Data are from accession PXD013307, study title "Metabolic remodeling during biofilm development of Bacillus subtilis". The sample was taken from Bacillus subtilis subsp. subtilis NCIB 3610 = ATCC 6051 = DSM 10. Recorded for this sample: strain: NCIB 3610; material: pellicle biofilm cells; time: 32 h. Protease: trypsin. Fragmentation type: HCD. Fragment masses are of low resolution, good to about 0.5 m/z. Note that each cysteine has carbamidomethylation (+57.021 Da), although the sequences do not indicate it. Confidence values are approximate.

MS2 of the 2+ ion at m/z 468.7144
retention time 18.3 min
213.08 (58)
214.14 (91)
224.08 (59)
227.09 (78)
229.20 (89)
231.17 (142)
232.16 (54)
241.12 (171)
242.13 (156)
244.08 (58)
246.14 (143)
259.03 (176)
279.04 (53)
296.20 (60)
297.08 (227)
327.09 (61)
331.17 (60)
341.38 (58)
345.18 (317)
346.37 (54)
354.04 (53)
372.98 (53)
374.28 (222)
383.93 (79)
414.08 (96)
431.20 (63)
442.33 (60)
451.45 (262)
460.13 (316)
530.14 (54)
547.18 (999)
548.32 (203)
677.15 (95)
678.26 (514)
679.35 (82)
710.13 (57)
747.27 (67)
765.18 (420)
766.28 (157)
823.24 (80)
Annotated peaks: y2 +AR 246.14, y3 +V 345.18, y5 +SD 547.18, y6 +M 678.26, y7 +S 765.18, b3 +GNS 259.03, y3-H2O 327.09, y5-NH3 530.14, y7-H2O 747.27, y7-H2O++ 374.28, b3-H2O 241.12, b4-NH3 372.98, y5 iso1 548.32, y6 iso1 679.35, y7 iso1 766.28
Proposed peptide: GNSMSDVAR, 99%
Error: +1.2 ppm
Share of listed intensity explained: 60%
Cleavages seen: 5 of 8
Protein: Uncharacterized HTH-type transcriptional regulator YugG (yugG, O05236)
Position in protein: 114-122
Residues the ladder does not order: G1-N2, S5-D6, A8-R9